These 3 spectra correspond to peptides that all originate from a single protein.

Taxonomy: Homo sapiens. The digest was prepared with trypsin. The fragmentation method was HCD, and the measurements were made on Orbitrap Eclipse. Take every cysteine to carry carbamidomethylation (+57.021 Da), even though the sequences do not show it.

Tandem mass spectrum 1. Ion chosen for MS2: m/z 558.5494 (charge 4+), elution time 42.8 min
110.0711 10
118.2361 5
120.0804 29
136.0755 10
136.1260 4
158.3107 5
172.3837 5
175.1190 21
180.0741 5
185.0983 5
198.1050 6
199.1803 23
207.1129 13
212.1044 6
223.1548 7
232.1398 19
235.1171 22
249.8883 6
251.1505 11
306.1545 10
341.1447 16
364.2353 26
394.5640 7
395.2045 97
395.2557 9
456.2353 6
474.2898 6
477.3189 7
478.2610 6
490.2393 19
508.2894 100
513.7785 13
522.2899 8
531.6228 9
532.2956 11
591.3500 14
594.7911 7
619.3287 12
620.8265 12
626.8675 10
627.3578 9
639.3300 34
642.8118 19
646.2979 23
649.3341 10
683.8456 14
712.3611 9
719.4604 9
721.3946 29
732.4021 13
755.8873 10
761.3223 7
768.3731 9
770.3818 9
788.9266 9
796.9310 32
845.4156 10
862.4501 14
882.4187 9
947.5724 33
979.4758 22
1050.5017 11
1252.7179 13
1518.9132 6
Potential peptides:
#1 LIHLNKIDPHAPNEMLYGR 99%
Marked peaks: 110.0711 [Imm-H]; 136.0755 [Imm-Y]; 175.1190 [y1]; 198.1050 [y3(2+)]; 199.1803 [a2]; 212.1044 [PN internal]; 223.1548 [IH-CO internal]; 232.1398 [y2]; 235.1171 [PH internal]; 251.1505 [IH internal]; 306.1545 [PHA internal]; 341.1447 [PNE internal]; 364.2353 [b3]; 394.5640 [b10(3+)]; 395.2045 [y3]; 474.2898 [b8(2+)]; 477.3189 [b4]; 490.2393 [y8(2+)]; 508.2894 [y4]; 531.6228 [b14(3+)]; 626.8675 [b11(2+)]; 639.3300 [y5]; 642.8118 [y11(2+)]; 646.2979 [PHAPNE internal]; 719.4604 [b6]; 732.4021 [b13(2+)]; 768.3731 [y6]; 796.9310 [b14(2+)]; 862.4501 [b15(2+)]; 882.4187 [y7]; 947.5724 [b8]; 979.4758 [y8]; 1050.5017 [y9]; 1252.7179 [b11]

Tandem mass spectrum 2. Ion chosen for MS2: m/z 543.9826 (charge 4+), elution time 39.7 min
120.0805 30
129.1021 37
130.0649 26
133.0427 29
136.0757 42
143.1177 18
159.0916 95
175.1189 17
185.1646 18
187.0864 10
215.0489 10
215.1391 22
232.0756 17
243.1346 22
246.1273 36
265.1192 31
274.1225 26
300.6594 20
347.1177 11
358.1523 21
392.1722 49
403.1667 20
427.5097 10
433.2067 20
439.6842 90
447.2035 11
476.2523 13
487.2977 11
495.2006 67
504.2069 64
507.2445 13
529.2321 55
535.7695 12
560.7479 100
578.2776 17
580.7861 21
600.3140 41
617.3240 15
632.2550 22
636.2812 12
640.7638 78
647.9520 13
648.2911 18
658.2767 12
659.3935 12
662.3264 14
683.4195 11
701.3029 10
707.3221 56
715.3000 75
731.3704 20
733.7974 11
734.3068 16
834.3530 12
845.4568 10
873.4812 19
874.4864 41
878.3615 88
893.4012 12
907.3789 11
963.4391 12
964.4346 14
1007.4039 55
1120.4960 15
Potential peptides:
#1 ACKFAEWCLEYGEHGCR 99%
Marked peaks: 120.0805 [Imm-F]; 133.0427 [Imm-C(cam)]; 136.0757 [Imm-Y]; 159.0916 [Imm-W]; 175.1189 [y1]; 215.1391 [LE-CO internal]; 232.0756 [b2]; 243.1346 [LE internal]; 246.1273 [CL-CO internal]; 265.1192 [y4(2+)]; 274.1225 [CL internal]; 347.1177 [WC internal]; 358.1523 [y6(2+)]; 392.1722 [y3]; 403.1667 [CLE internal]; 427.5097 [y10(3+)]; 439.6842 [y7(2+)]; 447.2035 [b7(2+)]; 476.2523 [KFAE internal]; 495.2006 [y8-H2O(2+)]; 504.2069 [y8(2+)]; 507.2445 [b4]; 529.2321 [y4]; 560.7479 [y9(2+)]; 578.2776 [b5]; 632.2550 [y10-NH3(2+)]; 640.7638 [y10(2+)]; 647.9520 [y15(3+)]; 648.2911 [b10(2+)]; 658.2767 [y5]; 701.3029 [y16(3+)]; 707.3221 [b6]; 715.3000 [y6]; 733.7974 [y11(2+)]; 878.3615 [y7]; 893.4012 [b7]; 907.3789 [y14(2+)]; 1007.4039 [y8]; 1120.4960 [y9]

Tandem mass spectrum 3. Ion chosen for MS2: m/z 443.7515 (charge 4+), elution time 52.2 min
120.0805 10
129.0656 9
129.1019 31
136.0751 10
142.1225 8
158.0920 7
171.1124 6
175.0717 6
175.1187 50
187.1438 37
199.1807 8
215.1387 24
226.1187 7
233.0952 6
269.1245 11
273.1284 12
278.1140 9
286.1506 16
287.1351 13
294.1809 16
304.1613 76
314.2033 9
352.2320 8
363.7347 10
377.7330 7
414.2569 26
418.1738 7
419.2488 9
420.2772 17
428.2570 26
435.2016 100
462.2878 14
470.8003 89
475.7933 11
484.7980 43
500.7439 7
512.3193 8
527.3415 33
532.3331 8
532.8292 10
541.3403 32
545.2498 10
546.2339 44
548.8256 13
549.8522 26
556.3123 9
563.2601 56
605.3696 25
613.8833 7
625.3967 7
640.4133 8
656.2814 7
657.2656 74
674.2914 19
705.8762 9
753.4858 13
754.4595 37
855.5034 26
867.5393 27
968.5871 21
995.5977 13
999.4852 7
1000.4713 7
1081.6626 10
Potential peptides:
#1 LTNKIRELLQQMER 99%
Marked peaks: 158.0920 [y1-NH3]; 175.1187 [y1]; 187.1438 [a2]; 215.1387 [b2]; 273.1284 [y4-H2O(2+)]; 286.1506 [y2-H2O]; 287.1351 [y2-NH3]; 304.1613 [y2]; 363.7347 [b6(2+)]; 418.1738 [y3-NH3]; 419.2488 [b7-H2O(2+)]; 428.2570 [b7(2+)]; 435.2016 [y3]; 475.7933 [b8-H2O(2+)]; 484.7980 [b8(2+)]; 512.3193 [IREL internal]; 532.3331 [b9-H2O(2+)]; 532.8292 [b9-NH3(2+)]; 541.3403 [b9(2+)]; 545.2498 [y4-H2O]; 546.2339 [y4-NH3]; 563.2601 [y4]; 605.3696 [b10(2+)]; 674.2914 [y5-NH3]; 855.5034 [b7]; 968.5871 [b8]; 1081.6626 [b9]

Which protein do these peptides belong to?
Glutathione S-transferase LANCL1 (LANCL1, O43813).

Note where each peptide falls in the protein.
LTNKIRELLQQMER (36-49), LIHLNKIDPHAPNEMLYGR (137-155), ACKFAEWCLEYGEHGCR (348-364).

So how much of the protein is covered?
13% of the sequence (50 out of 399 residues).